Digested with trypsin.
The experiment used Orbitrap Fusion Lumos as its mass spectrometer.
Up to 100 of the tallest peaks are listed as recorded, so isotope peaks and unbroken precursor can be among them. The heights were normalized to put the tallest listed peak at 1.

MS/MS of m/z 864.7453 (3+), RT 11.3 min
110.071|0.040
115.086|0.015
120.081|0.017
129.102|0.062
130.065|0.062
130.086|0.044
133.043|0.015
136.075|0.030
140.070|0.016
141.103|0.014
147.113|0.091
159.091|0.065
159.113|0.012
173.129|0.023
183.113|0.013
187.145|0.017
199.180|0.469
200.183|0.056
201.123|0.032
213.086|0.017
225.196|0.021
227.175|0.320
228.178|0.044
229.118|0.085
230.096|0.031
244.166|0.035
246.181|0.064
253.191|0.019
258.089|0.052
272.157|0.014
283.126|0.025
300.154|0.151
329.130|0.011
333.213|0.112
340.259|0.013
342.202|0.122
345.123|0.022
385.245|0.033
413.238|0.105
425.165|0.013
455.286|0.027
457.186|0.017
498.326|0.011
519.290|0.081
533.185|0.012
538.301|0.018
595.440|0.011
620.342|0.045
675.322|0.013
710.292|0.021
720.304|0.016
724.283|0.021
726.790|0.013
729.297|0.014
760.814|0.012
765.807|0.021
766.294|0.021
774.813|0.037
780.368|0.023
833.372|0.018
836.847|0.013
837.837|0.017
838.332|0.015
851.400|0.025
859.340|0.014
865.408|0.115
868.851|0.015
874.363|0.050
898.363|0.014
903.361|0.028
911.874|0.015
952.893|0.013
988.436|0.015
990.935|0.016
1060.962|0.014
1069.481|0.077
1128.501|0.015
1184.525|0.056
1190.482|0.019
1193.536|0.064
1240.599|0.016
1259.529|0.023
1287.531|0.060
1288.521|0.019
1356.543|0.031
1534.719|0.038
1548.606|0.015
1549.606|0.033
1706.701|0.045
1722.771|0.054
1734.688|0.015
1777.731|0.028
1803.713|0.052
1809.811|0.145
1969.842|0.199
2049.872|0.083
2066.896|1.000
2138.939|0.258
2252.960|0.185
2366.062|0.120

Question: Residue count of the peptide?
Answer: It has 23 residues.

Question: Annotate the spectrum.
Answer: 129.10 (y1-H2O), 130.09 (y1-NH3), 133.04 (imm. C(cam)), 147.11 (y1), 159.09 (imm. W), 199.18 (a2), 200.18 (a2+i), 201.12 (int LD-CO), 227.18 (b2), 228.18 (b2+i), 229.12 (int LD), 230.10 (int PC(cam)-CO), 246.18 (y2), 258.09 (int PC(cam)), 300.15 (int LDA), 333.21 (y3), 340.26 (b3), 342.20 (int LLD), 345.12 (int PC(cam)S), 413.24 (int LLDA), 455.29 (b4), 519.29 (y4), 533.19 (int PC(cam)SGM), 620.34 (y5), 675.32 (y11²⁺), 780.37 (y6), 851.40 (y7), 1060.96 (y19-NH3²⁺), 1069.48 (y19²⁺), 1193.54 (y10), 1534.72 (y13), 1722.77 (y15), 1809.81 (y16), 1969.84 (y17), 2049.87 (y18-NH3), 2066.90 (y18), 2252.96 (y20), 2366.06 (y21)

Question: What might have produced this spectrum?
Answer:
1) ILLDAPC(cam)SGMGQRPNMAC(cam)TWSVK, very high

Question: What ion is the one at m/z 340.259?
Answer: m/z 340.259 is b3: the first 3 residues (ILL), charge 1+.